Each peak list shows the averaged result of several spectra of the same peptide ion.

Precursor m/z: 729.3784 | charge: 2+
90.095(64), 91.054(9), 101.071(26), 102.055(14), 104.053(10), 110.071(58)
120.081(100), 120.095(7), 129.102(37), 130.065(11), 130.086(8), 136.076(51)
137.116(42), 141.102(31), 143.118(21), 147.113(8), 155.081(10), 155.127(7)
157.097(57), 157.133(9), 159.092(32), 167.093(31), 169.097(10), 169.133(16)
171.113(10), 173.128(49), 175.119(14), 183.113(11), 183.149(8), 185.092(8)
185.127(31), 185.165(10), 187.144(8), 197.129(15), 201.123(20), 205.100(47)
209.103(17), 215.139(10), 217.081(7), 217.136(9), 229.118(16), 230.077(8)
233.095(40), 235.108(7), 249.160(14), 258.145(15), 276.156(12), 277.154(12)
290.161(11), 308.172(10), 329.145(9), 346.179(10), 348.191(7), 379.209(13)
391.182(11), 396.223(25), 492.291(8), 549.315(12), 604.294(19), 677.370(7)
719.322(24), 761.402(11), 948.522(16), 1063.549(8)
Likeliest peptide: SLFDGTLQGIH[+57.0215]R[+57.0215] [low]; alternatively SLFD[+57.0215]GTLQGIHR[+57.0215] [very low]
The peaks do not settle the modification site.
What each peak is under the best match: 120.08 -> Imm-F, 110.07 -> Imm-H, 173.13 -> a2+, 101.07 -> Imm-Q, 201.12 -> b2+, 183.11 -> b2-H2O+, 348.19 -> b3+, 677.37 -> y11-NH3++

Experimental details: Derived from Escherichia coli. Fragmentation mode: HCD.